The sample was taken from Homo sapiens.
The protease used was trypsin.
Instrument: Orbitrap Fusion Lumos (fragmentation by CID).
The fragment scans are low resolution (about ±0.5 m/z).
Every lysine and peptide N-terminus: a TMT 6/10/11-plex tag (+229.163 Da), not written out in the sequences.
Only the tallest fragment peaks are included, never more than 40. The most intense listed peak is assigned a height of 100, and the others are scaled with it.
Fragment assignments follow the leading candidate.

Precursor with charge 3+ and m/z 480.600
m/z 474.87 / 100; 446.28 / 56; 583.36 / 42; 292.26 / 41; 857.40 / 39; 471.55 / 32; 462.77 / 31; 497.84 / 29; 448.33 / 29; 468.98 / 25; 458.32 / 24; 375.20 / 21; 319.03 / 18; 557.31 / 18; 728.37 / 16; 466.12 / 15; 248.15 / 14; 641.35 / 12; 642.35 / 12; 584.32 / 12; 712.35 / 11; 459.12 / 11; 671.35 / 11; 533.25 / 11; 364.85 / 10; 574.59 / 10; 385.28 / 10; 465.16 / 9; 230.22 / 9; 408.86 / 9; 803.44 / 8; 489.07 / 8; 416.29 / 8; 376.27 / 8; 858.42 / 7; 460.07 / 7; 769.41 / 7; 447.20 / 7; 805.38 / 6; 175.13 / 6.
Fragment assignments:
- y1, 175.13
- y3, 375.20
- y4, 446.28
- y5, 583.36
- y5++, 292.26
- y6, 712.35
- y7, 769.41
- y7++, 385.28
- b2, 458.32
- b3, 557.31
- b4, 671.35
- b5, 728.37
- b5++, 364.85
- b6, 857.40
- b7++, 497.84
- b8++, 533.25
- prec-H2O+++, 474.87
- y4 13C, 447.20
- y5 13C, 584.32
- b6 13C, 858.42
Candidate: VEVNGEHATVR [very strong]
Theoretical neutral mass: 1438.7731 Da
Backbone bonds with an ion: 8 of 10
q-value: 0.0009
From protein: Tubulin-specific chaperone E (TBCE, Q15813)
Precursor neutral mass: 1438.778 Da